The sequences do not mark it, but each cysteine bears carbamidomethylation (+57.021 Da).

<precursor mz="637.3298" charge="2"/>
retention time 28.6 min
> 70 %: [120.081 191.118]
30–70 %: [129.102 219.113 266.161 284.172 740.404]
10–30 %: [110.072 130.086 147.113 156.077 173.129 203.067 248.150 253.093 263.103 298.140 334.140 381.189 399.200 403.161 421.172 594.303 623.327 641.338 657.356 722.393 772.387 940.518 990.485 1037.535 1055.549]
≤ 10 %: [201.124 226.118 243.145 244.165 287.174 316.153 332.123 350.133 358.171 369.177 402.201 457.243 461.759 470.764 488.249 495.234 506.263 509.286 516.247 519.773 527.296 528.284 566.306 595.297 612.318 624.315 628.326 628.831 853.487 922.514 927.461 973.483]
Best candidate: AFDSIVNKDHK
Confidence in the match: high
Modified residues: none
Elemental formula: C56H88N16O18
Error: -0.9 ppm
Share of listed intensity explained: 86%
Cleavages seen: 9 of 10
Measured neutral mass: 1272.645 Da
Fragment assignments: 110.072 [immonium H]; 120.081 [immonium F]; 129.102 [y1-H2O]; 130.086 [y1-NH3]; 147.113 [y1]; 173.129 [SI-CO internal]; 191.118 [a2]; 201.124 [SI internal]; 203.067 [DS internal]; 219.113 [b2]; 243.145 [NK internal]; 253.093 [DH internal]; 263.103 [FD internal]; 266.161 [y2-H2O]; 284.172 [y2]; 298.140 [DSI-H2O internal]; 316.153 [DSI internal]; 332.123 [FDS-H2O internal]; 334.140 [b3]; 350.133 [FDS internal]; 358.171 [NKD internal]; 381.189 [y3-H2O]; 399.200 [y3]; 403.161 [b4-H2O]; 421.172 [b4]; 457.243 [VNKD internal]; 461.759 [y8-H2O++]; 470.764 [y8++]; 495.234 [NKDH internal]; 509.286 [y4-H2O]; 516.247 [b5-H2O]; 527.296 [y4]; 623.327 [y5-H2O]; 624.315 [y5-NH3]; 628.326 [parent-H2O++]; 628.831 [parent-H2O++ iso1]; 641.338 [y5]; 722.393 [y6-H2O]; 740.404 [y6]; 853.487 [y7]; 922.514 [y8-H2O]; 940.518 [y8]; 990.485 [b9]; 1037.535 [y9-H2O]; 1055.549 [y9]

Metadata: The sample comes from Homo sapiens. The proteins had been digested by trypsin. Peptide fragmentation: HCD.